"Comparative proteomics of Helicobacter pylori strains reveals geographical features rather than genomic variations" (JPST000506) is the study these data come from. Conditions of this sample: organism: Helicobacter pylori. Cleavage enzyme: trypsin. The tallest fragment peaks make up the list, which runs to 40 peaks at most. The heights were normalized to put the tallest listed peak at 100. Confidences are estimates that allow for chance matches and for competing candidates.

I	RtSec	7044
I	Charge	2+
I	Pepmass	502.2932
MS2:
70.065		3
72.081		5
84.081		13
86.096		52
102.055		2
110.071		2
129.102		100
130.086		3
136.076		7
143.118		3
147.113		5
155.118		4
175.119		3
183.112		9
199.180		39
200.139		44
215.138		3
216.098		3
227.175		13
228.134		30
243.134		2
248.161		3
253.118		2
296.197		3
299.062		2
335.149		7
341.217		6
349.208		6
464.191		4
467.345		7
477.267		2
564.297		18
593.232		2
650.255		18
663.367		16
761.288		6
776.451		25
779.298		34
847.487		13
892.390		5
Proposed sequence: (cam)-VALVSQTTK (highly likely)
Modified residues: carbamidomethylation on the N-terminus | Molecular formula: C43H78N12O15 | Share of listed intensity explained: 66% | Bonds covered: 8 of 8 | From protein: 4-hydroxy-3-methylbut-2-enyl diphosphate reductase (ispH, P65185) | Protein positions: 152-160 | Taxon: Helicobacter pylori | Residues whose order the peaks leave open: none
Annotation: [(129.10, "a1"), (86.10, "imm L/I"), (200.14, "a2"), (228.13, "b2"), (776.45, "y7"), (564.30, "y5"), (663.37, "y6"), (84.08, "imm K-17"), (847.49, "y8"), (349.21, "y3"), (341.22, "b3"), (72.08, "imm V"), (147.11, "y1"), (248.16, "y2"), (216.10, "internal-SQ"), (130.09, "y1-17"), (477.27, "y4")]